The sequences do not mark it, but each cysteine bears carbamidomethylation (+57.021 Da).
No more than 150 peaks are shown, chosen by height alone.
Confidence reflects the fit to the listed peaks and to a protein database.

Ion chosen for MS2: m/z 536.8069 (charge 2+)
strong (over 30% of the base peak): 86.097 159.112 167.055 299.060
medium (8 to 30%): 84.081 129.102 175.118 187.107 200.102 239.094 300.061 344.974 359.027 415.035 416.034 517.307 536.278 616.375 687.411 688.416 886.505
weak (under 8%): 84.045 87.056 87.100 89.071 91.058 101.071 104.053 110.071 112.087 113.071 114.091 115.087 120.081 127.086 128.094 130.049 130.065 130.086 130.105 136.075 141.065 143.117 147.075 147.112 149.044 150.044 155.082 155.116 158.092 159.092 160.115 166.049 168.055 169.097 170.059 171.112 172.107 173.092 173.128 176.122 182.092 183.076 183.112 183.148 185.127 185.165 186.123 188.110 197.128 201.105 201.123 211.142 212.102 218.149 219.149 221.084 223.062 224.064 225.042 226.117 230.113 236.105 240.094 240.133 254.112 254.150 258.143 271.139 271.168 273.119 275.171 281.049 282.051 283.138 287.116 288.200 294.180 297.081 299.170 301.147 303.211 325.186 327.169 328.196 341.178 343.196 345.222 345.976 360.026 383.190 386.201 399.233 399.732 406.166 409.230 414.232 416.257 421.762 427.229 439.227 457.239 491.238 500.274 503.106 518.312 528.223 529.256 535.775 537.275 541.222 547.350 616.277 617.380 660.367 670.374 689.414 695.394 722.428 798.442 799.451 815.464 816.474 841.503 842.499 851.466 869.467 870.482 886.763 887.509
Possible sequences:
1) SVAQAVTAGLR (confidence 99%)
Mods: none
Chemical formula: C45H81N15O15
Mass error: -4.1 ppm
Matched intensity: 40%
Cleavages seen: 9 of 10
Protein match: Glycosyl transferase, family 2 (NITMOv2_3872, A0A0K2GHC9)
Location: 37-47
Observed mass: 1071.599 Da
Matched peaks: 84.045: imm(Q-NH3), 86.097: imm(L/I), 87.100: imm(L/I) isotope, 101.071: imm(Q), 112.087: imm(R-NH3), 158.092: y1-NH3, 159.112: a2, 160.115: a2 isotope, 169.097: b2-H2O, 175.118: y1, 176.122: y1 isotope, 187.107: b2, 188.110: b2 isotope, 212.102: TAG-H2O internal, 230.113: TAG internal, 240.133: b3-H2O, 258.143: b3, 271.139: AQA internal, 288.200: y2, 299.170: VAQ internal, 328.196: y3-NH3, 343.196: AVTA internal, 345.222: y3, 386.201: b4, 399.233: y4-NH3, 416.257: y4, 439.227: b5-H2O, 457.239: b5, 517.307: y5, 518.312: y5 isotope, 616.375: y6, 617.380: y6 isotope, 687.411: y7, 688.416: y7 isotope, 689.414: y7 2nd isotope, 798.442: y8-NH3, 799.451: y8-NH3 isotope, 815.464: y8, 816.474: y8 isotope, 886.505: y9, 887.509: y9 isotope

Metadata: Taxonomy: Nitrospira moscoviensis. Sample conditions: run type: fraction series; strain: M-1; genome: NZ_CP011801.1; material: cells; medium: NOB mineral salts medium with nitrite; setting: membrane bioreactor, steady state; extract: soluble protein fraction, high pH reversed-phase fractionated; fraction: high pH fraction 4. The protease used was trypsin. Measured on Q Exactive.